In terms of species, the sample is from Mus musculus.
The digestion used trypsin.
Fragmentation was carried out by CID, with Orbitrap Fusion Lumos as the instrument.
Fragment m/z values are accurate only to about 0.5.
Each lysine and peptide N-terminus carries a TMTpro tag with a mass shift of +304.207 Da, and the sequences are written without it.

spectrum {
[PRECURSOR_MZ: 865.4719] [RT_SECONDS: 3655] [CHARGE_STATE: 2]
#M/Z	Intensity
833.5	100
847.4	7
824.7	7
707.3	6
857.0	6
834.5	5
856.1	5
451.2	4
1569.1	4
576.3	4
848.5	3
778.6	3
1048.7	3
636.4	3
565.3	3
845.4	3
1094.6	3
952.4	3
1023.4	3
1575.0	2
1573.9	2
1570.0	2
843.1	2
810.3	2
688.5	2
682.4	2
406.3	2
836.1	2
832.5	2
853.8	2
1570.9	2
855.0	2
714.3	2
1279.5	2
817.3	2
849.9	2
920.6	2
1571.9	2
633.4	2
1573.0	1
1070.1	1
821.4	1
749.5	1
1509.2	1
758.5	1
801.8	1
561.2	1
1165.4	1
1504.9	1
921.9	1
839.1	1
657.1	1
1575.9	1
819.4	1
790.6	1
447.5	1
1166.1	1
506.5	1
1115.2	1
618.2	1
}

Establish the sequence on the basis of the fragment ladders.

Precursor at m/z 865.4719 and 2+, hence neutral mass 1728.929 Da.

From the C-terminus, the y series, with water plus one proton (19.018) as its origin:
y1 451.2: +432.2 = K(+304.21)
y2 565.3: +114.1 = N
y3 636.4: +71.1 = A
y4 707.3: +70.9 = A
y5 778.6: +71.3 = A
y ion 1048.7: +270.1 = a mass that would fit N + R
From the final y ion to the full peptide (MH+): 681.2 = residues not identified by this step

The b ions, taken from the N-terminus, build up from a proton (1.007):
b ion 682.4: +681.4 = residues not identified by this step
b ion 810.3: +127.9 = Q
b ion 952.4: +142.1 = tentatively A + A
b ion 1023.4: +71.0 = A
b ion 1094.6: +71.2 = A
Beyond the last b ion, up to the whole peptide (MH+, less water): 617.3 = residues not identified by this step

Partial sequence: <681.4>Q<142.1>AAANK.

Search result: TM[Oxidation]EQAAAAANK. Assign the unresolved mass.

The gap of 681.4 is [TMTpro]-TM[Oxidation]E, calculated 681.333.
The gap of 142.1 is AA, calculated 142.074.
Total: 1728.933 Da calculated, 1728.929 Da from the precursor.

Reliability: secure, 99%
What each peak is: 707.3 (y4); 451.2 (y1); 778.6 (y5); 1048.7 (y8); 636.4 (y3); 565.3 (y2); 1094.6 (b8); 952.4 (b6); 1023.4 (b7); 810.3 (b4); 682.4 (b3)